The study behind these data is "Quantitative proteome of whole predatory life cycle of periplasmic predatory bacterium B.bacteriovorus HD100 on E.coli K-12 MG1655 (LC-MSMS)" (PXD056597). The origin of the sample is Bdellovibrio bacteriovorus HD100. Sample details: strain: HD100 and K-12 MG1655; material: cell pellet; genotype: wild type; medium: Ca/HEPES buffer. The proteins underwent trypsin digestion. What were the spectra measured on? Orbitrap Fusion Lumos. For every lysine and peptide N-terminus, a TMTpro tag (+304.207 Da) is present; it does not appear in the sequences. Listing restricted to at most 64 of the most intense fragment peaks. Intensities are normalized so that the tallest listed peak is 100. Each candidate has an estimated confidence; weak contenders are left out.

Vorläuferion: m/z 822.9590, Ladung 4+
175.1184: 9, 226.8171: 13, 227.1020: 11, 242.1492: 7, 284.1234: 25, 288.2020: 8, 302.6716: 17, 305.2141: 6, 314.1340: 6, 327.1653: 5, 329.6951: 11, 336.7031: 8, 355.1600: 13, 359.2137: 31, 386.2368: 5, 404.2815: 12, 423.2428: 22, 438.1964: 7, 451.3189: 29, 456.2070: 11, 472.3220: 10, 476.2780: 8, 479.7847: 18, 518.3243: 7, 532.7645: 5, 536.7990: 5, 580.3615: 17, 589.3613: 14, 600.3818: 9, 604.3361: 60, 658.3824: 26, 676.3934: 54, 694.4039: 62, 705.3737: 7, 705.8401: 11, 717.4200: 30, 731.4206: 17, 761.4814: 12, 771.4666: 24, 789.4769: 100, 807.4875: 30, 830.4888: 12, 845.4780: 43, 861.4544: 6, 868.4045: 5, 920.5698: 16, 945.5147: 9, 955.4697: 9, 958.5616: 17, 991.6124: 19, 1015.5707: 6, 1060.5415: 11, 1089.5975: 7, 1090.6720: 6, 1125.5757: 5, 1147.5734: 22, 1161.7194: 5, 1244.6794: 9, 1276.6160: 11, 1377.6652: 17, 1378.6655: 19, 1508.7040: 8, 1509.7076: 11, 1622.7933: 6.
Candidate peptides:
1) VNASLPEGATPDTVTLEQAVALINEK	very strong, 99%
Chemical formula: C132[13C]14H244N32[15N]4O48
Monoisotopic mass: 3287.8110 Da
Mass error: -1.2 ppm
Share of listed intensity explained: 50%
Cleavages seen: 15 of 25
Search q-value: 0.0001
Protein match: DNA topoisomerase 1 (topA, Q6MP96)
Protein positions: 823-848
Observed mass: 3287.807 Da
Residues whose order the peaks leave open: P6-E7, G8-T10, P11-Q18
Peak annotations:
227.1020 internal PE
242.1492 internal AVA
284.1234 internal PEG
305.2141 tag ion
314.1340 internal TPD
327.1653 internal GATP
355.1600 internal PEGA
404.2815 b1
451.3189 y1
456.2070 internal PEGAT
518.3243 b2
580.3615 y2
589.3613 b3
658.3824 b4-H2O
676.3934 b4
694.4039 y3
761.4814 a5
771.4666 b5-H2O
789.4769 b5
807.4875 y4
920.5698 y5
991.6124 y6
1015.5707 b7
1090.6720 y7
1161.7194 y8
1244.6794 b10
Apparently also in the isolation window: GNQLQLMTESDDVMQALIR (3+, m/z 822.76): y1 175.1184, y2 288.2020, y4 472.3220, b2 476.2780, y5 600.3818, b3 604.3361, b4 717.4200, y6 731.4206, y7 830.4888, b5 845.4780, y8 945.5147, b6 958.5616, y9 1060.5415, b7 1089.5975, y10 1147.5734, y11 1276.6160, y12 1377.6652, y13 1508.7040